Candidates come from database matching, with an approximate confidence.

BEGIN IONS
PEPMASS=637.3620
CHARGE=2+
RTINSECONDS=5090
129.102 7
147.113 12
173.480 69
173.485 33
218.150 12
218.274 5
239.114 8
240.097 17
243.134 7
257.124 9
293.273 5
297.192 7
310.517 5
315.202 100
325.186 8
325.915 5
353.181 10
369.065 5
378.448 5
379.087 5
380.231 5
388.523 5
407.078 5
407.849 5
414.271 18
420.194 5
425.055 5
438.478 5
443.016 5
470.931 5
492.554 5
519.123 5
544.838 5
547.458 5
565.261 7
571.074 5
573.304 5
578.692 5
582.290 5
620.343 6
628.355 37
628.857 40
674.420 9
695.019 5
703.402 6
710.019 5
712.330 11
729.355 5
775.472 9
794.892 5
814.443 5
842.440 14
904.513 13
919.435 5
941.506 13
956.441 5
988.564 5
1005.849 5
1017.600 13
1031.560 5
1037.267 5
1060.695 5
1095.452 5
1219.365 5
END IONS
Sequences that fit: {"QQLETFLVPAK": "very strong, 99%"}
Mass error: +1.3 ppm | Intensity explained: 53% | Taxon: Chlamydomonas reinhardtii | Residues the ladder does not order: F6-L7
Annotated peaks: 315.202: y3 | 628.857: precursor-H2O++ isotope | 628.355: precursor-H2O++ | 414.271: y4 | 240.097: b2-NH3 | 842.440: b7-H2O | 1017.600: y9 | 941.506: b8-H2O | 904.513: y8 | 218.150: y2 | 147.113: y1 | 353.181: b3-NH3 | 257.124: b2 | 674.420: y6 | 775.472: y7 | 239.114: b2-H2O | 243.134: LE internal | 297.192: y3-H2O | 129.102: y1-H2O | 729.355: b6-H2O | 582.290: b5-H2O

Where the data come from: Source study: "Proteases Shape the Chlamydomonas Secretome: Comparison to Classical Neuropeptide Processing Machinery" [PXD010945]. Source species: Chlamydomonas reinhardtii. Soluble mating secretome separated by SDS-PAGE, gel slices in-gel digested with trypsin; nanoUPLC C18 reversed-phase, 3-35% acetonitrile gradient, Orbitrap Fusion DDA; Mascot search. Recorded for this sample: material: soluble secretome of mating gametes; extract: SDS-PAGE gel slice, tryptic digest. The peptides come from proteins digested with trypsin. Which instrument and fragmentation? Orbitrap Fusion and HCD.